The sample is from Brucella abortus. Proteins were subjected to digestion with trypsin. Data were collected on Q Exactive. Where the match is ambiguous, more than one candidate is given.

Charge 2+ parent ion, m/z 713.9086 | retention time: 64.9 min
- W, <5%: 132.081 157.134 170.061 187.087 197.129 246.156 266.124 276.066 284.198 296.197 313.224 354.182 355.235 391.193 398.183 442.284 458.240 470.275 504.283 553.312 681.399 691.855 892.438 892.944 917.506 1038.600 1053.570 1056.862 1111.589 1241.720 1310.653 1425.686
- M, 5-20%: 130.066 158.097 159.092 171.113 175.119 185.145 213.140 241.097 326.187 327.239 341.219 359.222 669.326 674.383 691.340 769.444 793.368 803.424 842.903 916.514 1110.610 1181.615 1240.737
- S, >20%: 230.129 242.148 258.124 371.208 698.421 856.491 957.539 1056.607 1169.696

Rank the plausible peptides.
{"WAIVTSAPLELAR": "near certain, 99%"}

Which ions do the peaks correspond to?
159.092 -> imm(W) | 175.119 -> y1 | 230.129 -> a2 | 246.156 -> y2 | 258.124 -> b2 | 284.198 -> internal-AIV | 371.208 -> b3 | 442.284 -> a4 | 470.275 -> b4 | 553.312 -> b5-18 | 681.399 -> y6-17 | 698.421 -> y6 | 856.491 -> y8 | 957.539 -> y9 | 1038.600 -> y10-18 | 1056.607 -> y10 | 1169.696 -> y11 | 1240.737 -> y12
Likely also present: IGALVVC[Carbamidomethyl]DEAGHIEGILSER, 3+, precursor 713.37. Ions: 171.113 -> b2 | 242.148 -> b3 | 355.235 -> b4 | 391.193 -> y3 | 674.383 -> y6 | 803.424 -> y7 | 916.514 -> y8 | 1053.570 -> y9